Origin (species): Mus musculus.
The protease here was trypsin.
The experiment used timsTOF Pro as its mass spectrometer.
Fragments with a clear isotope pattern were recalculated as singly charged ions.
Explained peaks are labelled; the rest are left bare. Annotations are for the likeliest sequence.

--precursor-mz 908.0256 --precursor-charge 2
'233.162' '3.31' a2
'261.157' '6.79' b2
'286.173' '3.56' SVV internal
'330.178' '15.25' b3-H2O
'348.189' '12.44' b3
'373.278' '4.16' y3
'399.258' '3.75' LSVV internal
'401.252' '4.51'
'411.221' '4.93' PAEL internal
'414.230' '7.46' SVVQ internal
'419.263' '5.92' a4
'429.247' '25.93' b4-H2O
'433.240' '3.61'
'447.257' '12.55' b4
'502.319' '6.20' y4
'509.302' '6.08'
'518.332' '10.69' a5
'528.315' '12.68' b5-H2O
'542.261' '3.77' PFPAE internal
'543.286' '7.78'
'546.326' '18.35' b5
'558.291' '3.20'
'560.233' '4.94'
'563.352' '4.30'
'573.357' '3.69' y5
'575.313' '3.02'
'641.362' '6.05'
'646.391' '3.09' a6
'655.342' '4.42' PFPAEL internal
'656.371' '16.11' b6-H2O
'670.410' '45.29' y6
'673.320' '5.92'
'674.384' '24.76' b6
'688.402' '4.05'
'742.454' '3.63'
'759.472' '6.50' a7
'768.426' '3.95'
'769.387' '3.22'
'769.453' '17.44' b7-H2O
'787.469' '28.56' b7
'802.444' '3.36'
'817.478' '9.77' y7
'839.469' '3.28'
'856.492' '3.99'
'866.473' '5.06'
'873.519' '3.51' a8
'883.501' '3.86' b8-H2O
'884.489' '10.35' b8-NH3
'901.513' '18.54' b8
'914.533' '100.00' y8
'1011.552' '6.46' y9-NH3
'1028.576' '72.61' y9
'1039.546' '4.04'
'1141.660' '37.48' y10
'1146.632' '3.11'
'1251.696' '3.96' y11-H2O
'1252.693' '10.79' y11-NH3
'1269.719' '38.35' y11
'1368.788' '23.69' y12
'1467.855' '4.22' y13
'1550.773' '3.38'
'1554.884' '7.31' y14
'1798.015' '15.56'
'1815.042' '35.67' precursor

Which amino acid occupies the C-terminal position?
Lysine, i.e. K.

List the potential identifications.
- FLSVVQLNPFPAELIK (confidence 0.99)

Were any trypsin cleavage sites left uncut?
The peptide contains none.